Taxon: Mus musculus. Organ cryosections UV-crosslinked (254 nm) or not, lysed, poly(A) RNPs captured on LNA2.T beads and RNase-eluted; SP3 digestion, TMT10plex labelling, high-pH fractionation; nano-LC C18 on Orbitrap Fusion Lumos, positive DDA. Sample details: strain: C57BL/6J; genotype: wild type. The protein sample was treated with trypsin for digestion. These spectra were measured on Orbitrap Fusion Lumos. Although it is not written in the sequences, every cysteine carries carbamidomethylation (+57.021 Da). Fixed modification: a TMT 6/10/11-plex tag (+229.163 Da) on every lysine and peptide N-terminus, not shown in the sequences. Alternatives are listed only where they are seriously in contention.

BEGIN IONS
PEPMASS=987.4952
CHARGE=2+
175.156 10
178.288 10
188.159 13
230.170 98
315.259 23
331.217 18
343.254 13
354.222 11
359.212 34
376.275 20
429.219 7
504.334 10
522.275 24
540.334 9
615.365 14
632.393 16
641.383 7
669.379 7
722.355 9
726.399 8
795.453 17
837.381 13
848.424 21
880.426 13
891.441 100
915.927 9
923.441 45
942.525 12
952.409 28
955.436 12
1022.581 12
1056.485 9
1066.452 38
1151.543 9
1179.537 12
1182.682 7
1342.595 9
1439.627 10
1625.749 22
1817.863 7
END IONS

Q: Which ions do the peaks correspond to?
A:
376.275: y1 +K
504.334: y2 +Q
632.393: y3 +Q
795.453: y4 +Y
1022.581: y6 +NI
359.212: b1 +E
522.275: b2 +Y
722.355: b4 +AE
837.381: b5 +D
952.409: b6 +D
1066.452: b7 +N
1179.537: b8 +I
1342.595: b9 +Y
615.365: y3-NH3
331.217: a1
1151.543: a8
230.170: cleaved tag

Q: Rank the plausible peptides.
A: EYAEDDNIYQQK (near certain, 99%)

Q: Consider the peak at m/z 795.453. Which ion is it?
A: m/z 795.453 is assigned as y4, that is, the last 4 residues (YQQK), charge 1+.